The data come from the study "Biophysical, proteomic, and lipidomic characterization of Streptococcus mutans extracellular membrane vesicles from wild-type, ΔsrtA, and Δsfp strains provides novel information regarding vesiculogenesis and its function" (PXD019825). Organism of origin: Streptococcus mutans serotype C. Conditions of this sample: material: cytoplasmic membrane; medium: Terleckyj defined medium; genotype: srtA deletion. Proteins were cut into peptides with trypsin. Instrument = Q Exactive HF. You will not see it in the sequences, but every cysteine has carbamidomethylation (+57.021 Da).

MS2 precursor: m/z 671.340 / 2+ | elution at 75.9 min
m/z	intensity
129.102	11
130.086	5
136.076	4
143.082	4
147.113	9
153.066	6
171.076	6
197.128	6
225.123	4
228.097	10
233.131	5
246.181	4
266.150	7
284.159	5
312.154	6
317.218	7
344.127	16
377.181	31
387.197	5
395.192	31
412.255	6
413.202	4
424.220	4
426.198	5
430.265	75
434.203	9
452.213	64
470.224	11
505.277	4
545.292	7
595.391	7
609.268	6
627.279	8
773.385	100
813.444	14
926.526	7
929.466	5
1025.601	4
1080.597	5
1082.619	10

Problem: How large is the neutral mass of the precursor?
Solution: Computed: 1340.665 Da. Method: (m/z − 1.00728) × 2.

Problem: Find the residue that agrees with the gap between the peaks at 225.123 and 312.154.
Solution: Delta = 87.031; match: serine (S) (residue mass 87.032).

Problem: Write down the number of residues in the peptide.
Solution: Number of residues: 13.

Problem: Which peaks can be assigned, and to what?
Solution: 147.113 (y1), 246.181 (y2), 430.265 (y4), 545.292 (y5), 773.385 (y7), 387.197 (y7++), 929.466 (y9), 225.123 (b2), 312.154 (b3), 413.202 (b4), 470.224 (b5), 129.102 (y1-H2O), 130.086 (y1-NH3), 412.255 (y4-H2O), 395.192 (b4-H2O), 452.213 (b5-H2O), 197.128 (a2), 284.159 (a3), 344.127 (internal PMD), 627.279 (internal PMDPSV)

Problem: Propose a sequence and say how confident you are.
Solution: (pyro)-QISTGVPMDPSVK, probability 0.99

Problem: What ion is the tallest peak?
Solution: m/z 773.385 is labelled y7, which refers to the last 7 residues (PMDPSVK), charge 1+.